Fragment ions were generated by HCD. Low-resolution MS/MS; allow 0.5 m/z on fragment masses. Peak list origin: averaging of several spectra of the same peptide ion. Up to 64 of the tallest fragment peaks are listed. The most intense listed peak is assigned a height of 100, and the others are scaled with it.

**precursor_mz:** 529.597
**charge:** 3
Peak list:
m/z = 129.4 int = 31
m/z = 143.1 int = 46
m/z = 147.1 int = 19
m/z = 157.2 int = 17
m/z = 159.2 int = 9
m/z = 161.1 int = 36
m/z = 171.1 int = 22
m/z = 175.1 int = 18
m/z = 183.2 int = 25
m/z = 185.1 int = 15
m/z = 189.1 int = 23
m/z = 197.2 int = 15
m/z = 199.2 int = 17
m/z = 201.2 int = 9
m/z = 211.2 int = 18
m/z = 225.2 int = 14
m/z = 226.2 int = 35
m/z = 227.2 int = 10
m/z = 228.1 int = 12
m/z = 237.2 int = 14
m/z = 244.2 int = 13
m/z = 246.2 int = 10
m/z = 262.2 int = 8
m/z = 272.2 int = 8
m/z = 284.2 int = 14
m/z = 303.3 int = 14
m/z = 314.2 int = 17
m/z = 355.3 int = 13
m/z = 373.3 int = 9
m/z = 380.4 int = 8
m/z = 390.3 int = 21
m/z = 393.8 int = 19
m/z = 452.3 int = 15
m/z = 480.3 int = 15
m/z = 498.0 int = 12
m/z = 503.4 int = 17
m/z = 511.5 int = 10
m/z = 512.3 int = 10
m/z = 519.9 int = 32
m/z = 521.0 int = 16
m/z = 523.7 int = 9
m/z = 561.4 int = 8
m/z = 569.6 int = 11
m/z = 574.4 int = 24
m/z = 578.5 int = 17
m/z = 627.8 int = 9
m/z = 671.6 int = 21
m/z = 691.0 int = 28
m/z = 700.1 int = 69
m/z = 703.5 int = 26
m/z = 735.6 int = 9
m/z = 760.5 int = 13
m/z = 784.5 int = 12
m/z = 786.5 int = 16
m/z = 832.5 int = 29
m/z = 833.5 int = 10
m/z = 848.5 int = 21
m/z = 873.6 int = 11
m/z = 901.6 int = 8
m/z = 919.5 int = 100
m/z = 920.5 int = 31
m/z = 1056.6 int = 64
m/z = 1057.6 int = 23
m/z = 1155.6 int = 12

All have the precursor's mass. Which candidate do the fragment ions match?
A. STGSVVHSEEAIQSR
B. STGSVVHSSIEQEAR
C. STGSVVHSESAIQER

The peptide is STGSVVHSEEAIQSR (A).

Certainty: almost certain, 99%
Peak annotations:
y1-H2O	157.2
a2	161.1
b2-H2O	171.1
y1	175.1
b2	189.1
y2-H2O	244.2
b3	246.2
y2	262.2
y3-NH3	373.3
y3	390.3
y4	503.4
y9-H2O++	519.9
precursor-H2O+++	523.7
y10-H2O++	569.6
y5	574.4
y10++	578.5
y11++	627.8
y12++	671.6
y13++	700.1
y6	703.5
y7	832.5
y7 isotope	833.5
y8	919.5
y8 isotope	920.5
y9	1056.6
y9 isotope	1057.6
y10	1155.6